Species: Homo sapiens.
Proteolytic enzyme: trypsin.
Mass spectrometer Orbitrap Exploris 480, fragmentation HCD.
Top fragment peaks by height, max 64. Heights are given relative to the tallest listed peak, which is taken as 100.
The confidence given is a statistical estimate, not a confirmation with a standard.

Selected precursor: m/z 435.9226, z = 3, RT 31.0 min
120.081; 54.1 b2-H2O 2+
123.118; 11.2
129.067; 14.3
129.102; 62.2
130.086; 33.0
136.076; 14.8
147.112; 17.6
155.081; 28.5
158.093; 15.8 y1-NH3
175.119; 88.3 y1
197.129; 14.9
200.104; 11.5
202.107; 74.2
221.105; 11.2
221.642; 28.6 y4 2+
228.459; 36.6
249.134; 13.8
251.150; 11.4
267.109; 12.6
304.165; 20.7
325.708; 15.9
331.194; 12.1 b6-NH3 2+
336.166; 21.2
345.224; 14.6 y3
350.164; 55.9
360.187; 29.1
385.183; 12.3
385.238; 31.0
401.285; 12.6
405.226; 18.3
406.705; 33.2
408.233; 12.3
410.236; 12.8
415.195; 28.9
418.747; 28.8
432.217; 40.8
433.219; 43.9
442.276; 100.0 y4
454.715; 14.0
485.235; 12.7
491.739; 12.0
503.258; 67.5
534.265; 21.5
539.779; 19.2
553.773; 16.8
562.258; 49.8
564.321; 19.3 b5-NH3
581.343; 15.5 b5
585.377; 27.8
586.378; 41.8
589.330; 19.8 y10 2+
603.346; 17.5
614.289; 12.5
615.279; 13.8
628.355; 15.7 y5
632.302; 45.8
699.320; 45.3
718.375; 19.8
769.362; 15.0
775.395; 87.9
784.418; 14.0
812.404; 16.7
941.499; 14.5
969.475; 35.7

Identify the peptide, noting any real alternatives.
KQRPAPWPGLR (0.99)

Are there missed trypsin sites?
Cleavage was missed after K1, for a total of 1.

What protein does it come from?
Coiled-coil domain-containing protein 137 (CCDC137, Q6PK04), residues 34 to 44.

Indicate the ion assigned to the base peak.
Ion y4 is the peak at m/z 442.276: the last 4 residues (PGLR), charge 1+.

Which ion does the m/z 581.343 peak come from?
That peak, m/z 581.343, is b5: the first 5 residues (KQRPA), charge 1+.